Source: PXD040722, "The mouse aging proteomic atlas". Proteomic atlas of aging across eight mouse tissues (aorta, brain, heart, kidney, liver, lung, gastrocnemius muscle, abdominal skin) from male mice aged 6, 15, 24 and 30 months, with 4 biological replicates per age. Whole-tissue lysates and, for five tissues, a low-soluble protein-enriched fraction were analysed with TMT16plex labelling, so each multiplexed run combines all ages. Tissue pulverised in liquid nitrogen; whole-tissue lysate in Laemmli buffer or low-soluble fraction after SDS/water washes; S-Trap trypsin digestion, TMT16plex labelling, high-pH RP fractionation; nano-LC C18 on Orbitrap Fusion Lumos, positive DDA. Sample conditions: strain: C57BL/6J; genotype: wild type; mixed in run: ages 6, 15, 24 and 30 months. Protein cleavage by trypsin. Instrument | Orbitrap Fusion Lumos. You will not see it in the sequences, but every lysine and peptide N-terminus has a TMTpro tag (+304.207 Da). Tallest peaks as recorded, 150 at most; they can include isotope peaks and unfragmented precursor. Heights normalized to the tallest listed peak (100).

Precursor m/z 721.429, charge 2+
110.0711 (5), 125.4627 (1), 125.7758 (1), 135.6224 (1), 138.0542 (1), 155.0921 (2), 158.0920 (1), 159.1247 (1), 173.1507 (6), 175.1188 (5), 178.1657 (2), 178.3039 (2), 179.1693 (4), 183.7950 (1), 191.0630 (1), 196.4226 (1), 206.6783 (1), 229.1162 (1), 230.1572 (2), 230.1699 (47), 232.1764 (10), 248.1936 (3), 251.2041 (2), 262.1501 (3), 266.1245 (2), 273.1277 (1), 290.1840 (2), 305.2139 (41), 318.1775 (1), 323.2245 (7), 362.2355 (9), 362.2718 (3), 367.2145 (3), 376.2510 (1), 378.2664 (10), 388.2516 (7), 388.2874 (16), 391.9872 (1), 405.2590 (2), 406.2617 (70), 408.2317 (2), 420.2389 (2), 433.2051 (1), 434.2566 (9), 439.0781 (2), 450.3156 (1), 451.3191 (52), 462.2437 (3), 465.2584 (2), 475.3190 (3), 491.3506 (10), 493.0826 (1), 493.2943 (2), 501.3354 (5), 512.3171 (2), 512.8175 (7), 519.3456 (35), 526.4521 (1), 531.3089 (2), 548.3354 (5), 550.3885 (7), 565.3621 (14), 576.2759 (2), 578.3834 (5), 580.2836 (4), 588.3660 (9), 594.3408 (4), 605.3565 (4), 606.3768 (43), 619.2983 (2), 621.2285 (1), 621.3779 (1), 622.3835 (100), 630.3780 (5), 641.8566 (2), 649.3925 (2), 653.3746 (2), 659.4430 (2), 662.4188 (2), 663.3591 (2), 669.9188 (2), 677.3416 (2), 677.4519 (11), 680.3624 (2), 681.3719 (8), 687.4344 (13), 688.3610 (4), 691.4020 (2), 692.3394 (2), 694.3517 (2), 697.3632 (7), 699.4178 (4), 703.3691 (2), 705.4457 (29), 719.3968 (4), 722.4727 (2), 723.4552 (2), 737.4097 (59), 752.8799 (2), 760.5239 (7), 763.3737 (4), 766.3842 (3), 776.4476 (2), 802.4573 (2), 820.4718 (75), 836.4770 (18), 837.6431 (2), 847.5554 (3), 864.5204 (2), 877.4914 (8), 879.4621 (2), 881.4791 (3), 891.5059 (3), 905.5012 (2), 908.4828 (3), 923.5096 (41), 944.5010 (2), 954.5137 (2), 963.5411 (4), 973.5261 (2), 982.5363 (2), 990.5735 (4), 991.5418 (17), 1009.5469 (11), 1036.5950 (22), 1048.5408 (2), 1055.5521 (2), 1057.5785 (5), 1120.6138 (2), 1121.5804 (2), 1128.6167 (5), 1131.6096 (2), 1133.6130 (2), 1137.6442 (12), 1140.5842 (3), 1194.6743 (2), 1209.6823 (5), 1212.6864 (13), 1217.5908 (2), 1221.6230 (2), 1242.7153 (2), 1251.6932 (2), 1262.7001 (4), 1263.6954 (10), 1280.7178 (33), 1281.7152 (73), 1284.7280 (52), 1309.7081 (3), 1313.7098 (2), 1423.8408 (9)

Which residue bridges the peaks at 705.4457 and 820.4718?
Peak-to-peak difference 115.0261; matches aspartate (D), residue mass 115.0269.

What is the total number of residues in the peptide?
Residue count: 8.

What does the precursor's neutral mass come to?
Mass (neutral) 1440.843 Da, computed as (m/z − 1.00728) × 2.

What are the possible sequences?
TISVDGNK
Probability: 99%

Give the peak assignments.
intact tag 305.2139, a1 378.2664, b1 406.2617, y1 451.3191, a2 491.3506, b2-H2O 501.3354, b2 519.3456, y2-NH3 548.3354, y2 565.3621, a3 578.3834, b3-H2O 588.3660, y3-NH3 605.3565, b3 606.3768, y3 622.3835, a4 677.4519, b4-H2O 687.4344, b4 705.4457, y4-H2O 719.3968, y4 737.4097, b5-H2O 802.4573, b5 820.4718, y5 836.4770, b6 877.4914, y6-H2O 905.5012, y6 923.5096, a7 963.5411, b7-H2O 973.5261, b7 991.5418, y7 1036.5950

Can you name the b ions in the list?
b1, b2, b3, b4, b5, b6 and b7.

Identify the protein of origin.
Ras-related protein Rab-18 (Rab18, P35293), residues 49 to 56.

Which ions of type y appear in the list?
y1, y2, y3, y4, y5, y6 and y7.